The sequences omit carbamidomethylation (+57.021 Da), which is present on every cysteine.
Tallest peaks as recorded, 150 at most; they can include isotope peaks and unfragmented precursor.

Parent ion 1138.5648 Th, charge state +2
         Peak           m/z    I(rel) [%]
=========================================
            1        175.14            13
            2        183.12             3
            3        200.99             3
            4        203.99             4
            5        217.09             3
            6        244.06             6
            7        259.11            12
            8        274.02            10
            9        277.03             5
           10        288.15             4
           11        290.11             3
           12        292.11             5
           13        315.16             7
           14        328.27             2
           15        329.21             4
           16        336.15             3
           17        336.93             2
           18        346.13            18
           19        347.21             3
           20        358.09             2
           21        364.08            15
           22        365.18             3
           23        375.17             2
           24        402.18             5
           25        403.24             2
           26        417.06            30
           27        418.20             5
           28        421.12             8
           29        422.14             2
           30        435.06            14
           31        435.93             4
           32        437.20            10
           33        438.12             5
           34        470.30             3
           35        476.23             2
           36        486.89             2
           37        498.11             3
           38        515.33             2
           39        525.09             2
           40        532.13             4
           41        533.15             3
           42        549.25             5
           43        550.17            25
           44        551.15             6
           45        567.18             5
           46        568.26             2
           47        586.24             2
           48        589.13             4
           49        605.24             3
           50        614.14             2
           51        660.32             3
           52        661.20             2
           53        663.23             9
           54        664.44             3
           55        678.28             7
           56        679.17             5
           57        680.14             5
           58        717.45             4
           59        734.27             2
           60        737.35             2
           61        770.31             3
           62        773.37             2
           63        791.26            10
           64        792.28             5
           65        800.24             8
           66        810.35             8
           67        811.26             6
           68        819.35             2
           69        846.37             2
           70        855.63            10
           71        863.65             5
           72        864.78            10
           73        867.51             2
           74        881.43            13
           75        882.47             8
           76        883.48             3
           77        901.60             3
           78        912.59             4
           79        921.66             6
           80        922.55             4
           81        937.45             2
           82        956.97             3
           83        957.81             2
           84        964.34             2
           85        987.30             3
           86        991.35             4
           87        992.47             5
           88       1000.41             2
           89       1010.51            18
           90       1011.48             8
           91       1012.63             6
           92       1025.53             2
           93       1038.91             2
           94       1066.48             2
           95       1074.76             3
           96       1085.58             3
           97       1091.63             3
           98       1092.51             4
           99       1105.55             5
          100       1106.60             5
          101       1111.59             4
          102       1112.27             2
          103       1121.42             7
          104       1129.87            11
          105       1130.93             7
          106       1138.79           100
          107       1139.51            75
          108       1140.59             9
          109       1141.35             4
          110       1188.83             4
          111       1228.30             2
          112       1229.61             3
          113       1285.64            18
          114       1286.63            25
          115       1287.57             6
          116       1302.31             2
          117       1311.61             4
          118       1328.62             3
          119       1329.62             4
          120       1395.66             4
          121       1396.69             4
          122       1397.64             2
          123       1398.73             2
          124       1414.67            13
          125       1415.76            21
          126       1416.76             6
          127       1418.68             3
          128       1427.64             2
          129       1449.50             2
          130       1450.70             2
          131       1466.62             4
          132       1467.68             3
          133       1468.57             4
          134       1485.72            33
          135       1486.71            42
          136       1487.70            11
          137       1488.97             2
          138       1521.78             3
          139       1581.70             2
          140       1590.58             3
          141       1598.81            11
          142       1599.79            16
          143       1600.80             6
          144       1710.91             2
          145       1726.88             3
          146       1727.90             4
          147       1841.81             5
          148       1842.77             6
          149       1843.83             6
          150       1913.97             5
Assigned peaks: 1485.72 y12; 417.06 b4-H2O; 550.17 b5 or y4; 346.13 b3-H2O; 1010.51 y8; 1285.64 y10; 364.08 b3; 435.06 b4; 175.14 y1; 1414.67 y11; 881.43 y7; 259.11 b2-H2O; 1598.81 y13; 437.20 y3; 791.26 b7; 663.23 y5; 1011.48 y8 isotope; 882.47 y7 isotope; 810.35 y6; 678.28 b6; 1121.42 b10-NH3; 921.66 y15^2; 1842.77 y15 isotope; 792.28 b7 isotope; 992.47 y8-H2O; 1841.81 y15; 418.20 b4-H2O isotope; 277.03 b2; 532.13 b5-H2O; 435.93 b4 isotope; 1395.66 b12; 1466.62 b13; 991.35 b9; 365.18 b3 isotope; 290.11 y2; 956.97 y16^2; 336.15 a3; 660.32 b6-H2O; 773.37 b7-H2O; 1449.50 b13-NH3; 1581.70 y13-NH3; 1000.41 y17^2
Hits:
1. [Acetyl]-SFSADQIAEFKEAFLLFDR - 99%
Molecular formula: C106H154N24O32; Calculated mass: 2275.1161 Da; Precursor mass error: -0.5 ppm; Explained intensity: 36%; Bond coverage: 14 of 18

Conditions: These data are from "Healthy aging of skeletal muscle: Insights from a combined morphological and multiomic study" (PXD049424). Origin (species): Homo sapiens. Sample details: material: skeletal muscle biopsy; clinical group: healthy (no neuromuscular disorder); extract: whole tissue protein lysate, tryptic digest. Digestion protease: trypsin. Recorded with HCD fragmentation (instrument: Orbitrap Fusion Lumos). The fragment scans are low resolution (about ±0.5 m/z).